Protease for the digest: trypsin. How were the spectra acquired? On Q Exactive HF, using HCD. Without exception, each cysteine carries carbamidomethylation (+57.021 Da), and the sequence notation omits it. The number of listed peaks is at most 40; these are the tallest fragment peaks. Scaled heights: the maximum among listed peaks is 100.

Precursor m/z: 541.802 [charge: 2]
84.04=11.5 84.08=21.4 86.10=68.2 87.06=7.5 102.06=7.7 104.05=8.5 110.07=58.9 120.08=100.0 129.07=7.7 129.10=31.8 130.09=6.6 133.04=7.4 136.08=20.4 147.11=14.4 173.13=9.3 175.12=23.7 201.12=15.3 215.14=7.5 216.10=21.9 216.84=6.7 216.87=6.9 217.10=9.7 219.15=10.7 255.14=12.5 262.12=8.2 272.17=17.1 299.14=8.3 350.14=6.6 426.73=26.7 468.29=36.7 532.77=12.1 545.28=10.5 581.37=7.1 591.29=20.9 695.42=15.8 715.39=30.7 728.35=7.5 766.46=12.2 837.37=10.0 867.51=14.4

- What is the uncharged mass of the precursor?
  It comes to 1081.589 Da, via (m/z − 1.00728) × 2.

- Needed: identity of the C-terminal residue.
  It is arginine (R).

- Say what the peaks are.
  immonium L/I at 86.10, immonium N at 87.06, y(1) at 175.12, b(2) at 216.10, y(2)-NH3 at 255.14, y(2) at 272.17, b(3)-H2O at 299.14, y(4) at 468.29, y(5) at 581.37, y(6) at 695.42, y(7) at 766.46, y(8) at 867.51

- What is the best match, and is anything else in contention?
  TNTANLPVPR (secure)

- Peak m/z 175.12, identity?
  m/z 175.12, ion y(1), the last residue (R), charge 1+.

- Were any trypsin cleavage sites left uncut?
  Zero.

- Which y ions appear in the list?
  y1, y2, y4, y5, y6, y7 and y8.

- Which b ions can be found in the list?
  b2.